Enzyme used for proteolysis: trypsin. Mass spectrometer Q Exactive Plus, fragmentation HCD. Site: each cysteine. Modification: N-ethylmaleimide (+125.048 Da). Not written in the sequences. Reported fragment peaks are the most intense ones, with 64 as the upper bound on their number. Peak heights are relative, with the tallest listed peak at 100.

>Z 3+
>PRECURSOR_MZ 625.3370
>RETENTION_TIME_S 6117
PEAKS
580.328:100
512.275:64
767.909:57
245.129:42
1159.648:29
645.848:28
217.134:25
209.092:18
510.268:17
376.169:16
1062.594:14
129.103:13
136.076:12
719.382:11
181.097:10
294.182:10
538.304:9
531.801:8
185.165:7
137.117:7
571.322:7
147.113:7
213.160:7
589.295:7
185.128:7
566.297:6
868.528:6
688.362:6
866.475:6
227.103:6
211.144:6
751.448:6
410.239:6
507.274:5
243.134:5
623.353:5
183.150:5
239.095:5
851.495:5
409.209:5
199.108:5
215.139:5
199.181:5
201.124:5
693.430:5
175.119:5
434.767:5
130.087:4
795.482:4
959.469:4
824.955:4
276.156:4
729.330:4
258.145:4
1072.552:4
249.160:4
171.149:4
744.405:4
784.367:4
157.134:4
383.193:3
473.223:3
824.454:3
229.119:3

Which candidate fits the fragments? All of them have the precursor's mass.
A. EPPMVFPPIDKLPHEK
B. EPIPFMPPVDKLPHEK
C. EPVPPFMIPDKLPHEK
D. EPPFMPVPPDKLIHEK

EPIPFMPPVDKLPHEK, candidate B. The number of matched b and y ions is 8 for A, 15 for B, 8 for C and 4 for D.

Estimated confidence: 99%
Fragment ions: 129.103 = y1-H2O, 130.087 = y1-NH3, 147.113 = y1, 183.150 = PI-CO internal, 199.108 = a2, 209.092 = b2-H2O, 211.144 = PI internal, 217.134 = PF-CO internal, 227.103 = b2, 245.129 = PF internal, 258.145 = y2-H2O, 276.156 = y2, 294.182 = PPV internal, 376.169 = PFM internal, 409.209 = PPVD internal, 473.223 = PFMP internal, 510.268 = y4, 512.275 = y13+++, 531.801 = y9++, 566.297 = b5-H2O, 571.322 = y10-H2O++, 580.328 = y10++, 623.353 = y5, 645.848 = y11++, 719.382 = y12++, 751.448 = y6, 767.909 = y13++, 824.454 = y14++, 824.955 = y14++ isotope, 866.475 = y7, 1062.594 = y9, 1159.648 = y10